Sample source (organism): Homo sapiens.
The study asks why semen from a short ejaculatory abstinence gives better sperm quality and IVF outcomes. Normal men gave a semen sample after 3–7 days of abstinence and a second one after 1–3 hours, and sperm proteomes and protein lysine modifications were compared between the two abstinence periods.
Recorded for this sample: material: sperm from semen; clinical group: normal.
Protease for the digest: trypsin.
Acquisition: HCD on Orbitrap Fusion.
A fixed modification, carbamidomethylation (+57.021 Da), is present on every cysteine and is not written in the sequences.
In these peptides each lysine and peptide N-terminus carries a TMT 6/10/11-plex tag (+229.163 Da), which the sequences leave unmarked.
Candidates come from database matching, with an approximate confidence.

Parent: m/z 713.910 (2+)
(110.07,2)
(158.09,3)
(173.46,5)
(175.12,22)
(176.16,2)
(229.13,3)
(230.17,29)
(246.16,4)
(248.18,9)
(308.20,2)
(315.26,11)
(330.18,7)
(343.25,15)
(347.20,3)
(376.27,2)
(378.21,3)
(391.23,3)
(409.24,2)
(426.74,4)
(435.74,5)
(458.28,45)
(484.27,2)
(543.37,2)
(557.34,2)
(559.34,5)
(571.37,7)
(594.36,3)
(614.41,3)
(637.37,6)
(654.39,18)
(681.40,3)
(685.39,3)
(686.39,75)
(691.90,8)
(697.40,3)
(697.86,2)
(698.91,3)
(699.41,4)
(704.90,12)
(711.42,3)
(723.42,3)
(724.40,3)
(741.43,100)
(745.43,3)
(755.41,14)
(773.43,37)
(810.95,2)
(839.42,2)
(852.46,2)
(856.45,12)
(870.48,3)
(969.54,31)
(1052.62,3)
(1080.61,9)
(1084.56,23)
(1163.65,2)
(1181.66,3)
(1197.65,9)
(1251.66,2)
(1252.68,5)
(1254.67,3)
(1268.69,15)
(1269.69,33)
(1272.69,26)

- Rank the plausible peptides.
  LDIDSPPITAR (confidence 99%)

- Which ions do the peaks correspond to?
  175.12	y1
246.16	y2
347.20	y3
557.34	y5
654.39	y6
741.43	y7
856.45	y8
969.54	y9
1084.56	y10
343.25	b1
458.28	b2
571.37	b3
686.39	b4
773.43	b5
870.48	b6
1080.61	b8
1181.66	b9
158.09	y1-NH3
229.13	y2-NH3
330.18	y3-NH3
637.37	y6-NH3
723.42	y7-H2O
724.40	y7-NH3
839.42	y8-NH3
755.41	b5-H2O
852.46	b6-H2O
1163.65	b9-H2O
315.26	a1
543.37	a3
745.43	a5
1052.62	a8
704.90	parent-H2O++
308.20	internal PPI
409.24	internal PPIT
230.17	tag ion